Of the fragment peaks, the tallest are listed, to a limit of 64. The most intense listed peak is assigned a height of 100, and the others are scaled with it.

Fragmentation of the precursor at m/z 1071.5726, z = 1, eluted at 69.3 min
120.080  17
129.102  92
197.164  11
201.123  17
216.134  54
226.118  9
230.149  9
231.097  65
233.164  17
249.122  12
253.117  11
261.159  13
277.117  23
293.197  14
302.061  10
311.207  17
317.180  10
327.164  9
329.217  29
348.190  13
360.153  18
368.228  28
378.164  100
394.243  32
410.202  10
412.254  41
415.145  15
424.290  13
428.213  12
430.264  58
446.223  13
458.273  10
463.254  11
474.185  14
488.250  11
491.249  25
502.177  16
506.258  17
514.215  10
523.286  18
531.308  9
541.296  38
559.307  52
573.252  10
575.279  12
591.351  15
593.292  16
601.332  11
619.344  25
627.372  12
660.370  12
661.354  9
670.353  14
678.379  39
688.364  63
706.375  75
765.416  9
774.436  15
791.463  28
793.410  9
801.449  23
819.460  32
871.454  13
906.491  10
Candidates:
#1 LSKTEFLSF - confident
Formula: C51H78N10O15 | Matched intensity: 50% | Backbone bonds with an ion: 7 of 8 | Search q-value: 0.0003 | Measured neutral mass: 1070.565 Da
Fragment assignments: imm(F) 120.080, b2+ 201.123, y2+ 253.117, int. SKT 317.180, b3+ 329.217, y3-H2O+ 348.190, int. TEF-H2O 360.153, int. TEF 378.164, b4-H2O+ 412.254, b4+ 430.264, int. SKTE 446.223, int. TEFL 491.249, int. KTEF 506.258, b5-H2O+ 541.296, b5+ 559.307, a6+ 678.379, b6-H2O+ 688.364, b6+ 706.375, a7+ 791.463, b7-H2O+ 801.449, b7+ 819.460, y7+ 871.454, b8+ 906.491

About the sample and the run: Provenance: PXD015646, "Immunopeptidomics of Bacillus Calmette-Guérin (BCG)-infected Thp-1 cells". Sample details: organism: Homo sapiens infected with Mycobacterium bovis BCG; strain: THP-1; material: macrophage-like cells (PMA-differentiated); treatment: infection with BCG-GFP; extract: HLA class I-bound peptides (W6/32 immunoprecipitation); fraction: pooled odd HPLC fractions. The peptides were analyzed without enzymatic digestion. Data were collected on Orbitrap Fusion Lumos.